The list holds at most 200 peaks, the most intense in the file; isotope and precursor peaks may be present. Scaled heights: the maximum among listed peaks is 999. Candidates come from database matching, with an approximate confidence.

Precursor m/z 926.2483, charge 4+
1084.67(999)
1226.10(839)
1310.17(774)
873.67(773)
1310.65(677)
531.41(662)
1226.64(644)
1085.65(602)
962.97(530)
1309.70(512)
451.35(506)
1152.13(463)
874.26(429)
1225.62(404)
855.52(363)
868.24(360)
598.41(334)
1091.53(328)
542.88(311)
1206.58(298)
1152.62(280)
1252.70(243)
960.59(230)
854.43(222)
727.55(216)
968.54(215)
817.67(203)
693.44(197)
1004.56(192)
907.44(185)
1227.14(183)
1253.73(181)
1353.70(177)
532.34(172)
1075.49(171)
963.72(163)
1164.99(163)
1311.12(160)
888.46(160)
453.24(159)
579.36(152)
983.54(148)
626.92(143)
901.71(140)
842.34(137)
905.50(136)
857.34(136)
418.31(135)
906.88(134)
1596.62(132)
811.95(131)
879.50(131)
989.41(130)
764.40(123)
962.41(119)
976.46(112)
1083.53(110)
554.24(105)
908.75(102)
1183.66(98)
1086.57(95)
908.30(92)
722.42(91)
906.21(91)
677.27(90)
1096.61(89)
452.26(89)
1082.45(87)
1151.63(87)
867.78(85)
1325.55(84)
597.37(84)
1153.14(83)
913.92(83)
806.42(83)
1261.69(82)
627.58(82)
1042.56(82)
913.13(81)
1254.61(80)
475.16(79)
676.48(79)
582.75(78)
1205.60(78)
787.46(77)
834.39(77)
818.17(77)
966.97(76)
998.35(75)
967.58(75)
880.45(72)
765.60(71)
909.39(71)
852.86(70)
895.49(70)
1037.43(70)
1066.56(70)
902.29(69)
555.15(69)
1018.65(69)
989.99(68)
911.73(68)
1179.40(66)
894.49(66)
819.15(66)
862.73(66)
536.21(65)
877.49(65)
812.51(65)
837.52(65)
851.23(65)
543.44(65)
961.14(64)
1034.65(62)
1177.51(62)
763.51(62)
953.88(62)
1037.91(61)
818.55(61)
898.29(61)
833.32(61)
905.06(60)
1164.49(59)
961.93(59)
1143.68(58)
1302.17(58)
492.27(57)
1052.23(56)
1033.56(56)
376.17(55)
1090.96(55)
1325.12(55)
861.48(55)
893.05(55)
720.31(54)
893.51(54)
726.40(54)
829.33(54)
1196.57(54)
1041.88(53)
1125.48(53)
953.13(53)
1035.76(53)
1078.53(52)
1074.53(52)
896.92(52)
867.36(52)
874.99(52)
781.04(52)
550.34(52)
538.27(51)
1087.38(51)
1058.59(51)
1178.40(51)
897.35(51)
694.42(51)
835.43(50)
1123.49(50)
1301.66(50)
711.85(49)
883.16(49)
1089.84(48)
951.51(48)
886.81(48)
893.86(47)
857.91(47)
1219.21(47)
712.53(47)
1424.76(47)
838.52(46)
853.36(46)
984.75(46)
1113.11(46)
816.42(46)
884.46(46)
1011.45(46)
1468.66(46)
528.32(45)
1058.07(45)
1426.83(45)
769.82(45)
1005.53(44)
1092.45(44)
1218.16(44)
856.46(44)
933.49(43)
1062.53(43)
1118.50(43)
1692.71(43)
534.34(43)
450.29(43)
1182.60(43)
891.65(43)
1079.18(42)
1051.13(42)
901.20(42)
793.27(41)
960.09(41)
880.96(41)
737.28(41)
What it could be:
1. (+304.21)-LIPPEETPAPETDINLEVSFAEQALNQK(+304.21) (confidence 0.99)
Mods: a TMTpro tag on the N-terminus and a TMTpro tag on K28; Molecular formula: C153[13C]14H267N35[15N]4O54; Calculated mass: 3700.9697 Da; From protein: Rho GTPase-activating protein 18 (ARHGAP18, Q8N392); Location: 217-244; Species: Homo sapiens; Observed mass: 3700.964 Da; Stretches of unproven order: P3-E5, P8-A9, P10-D13, I14-E17, V18-Q23
Fragment matches: b1 418.31, y1 451.35, y1 iso1 452.26, b2 531.41, b2 iso1 532.34, b7++ 542.88, y2 579.36, y3 693.44, y3 iso1 694.42, y4 806.42, b5 854.43, y5 877.49, b6 983.54, y15++ 1004.56, b17++ 1082.45, b7 1084.67, b7 iso1 1085.65, y19++ 1226.10, b9 1252.70, b9 iso1 1253.73, y21++ 1310.17, y23++ 1424.76

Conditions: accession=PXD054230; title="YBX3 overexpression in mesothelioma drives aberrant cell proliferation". Material from Homo sapiens was analysed. Digestion of the proteins employed trypsin. Fragment spectra were generated by CID and measured on Orbitrap Fusion Lumos. Fragment masses are of low resolution, good to about 0.5 m/z.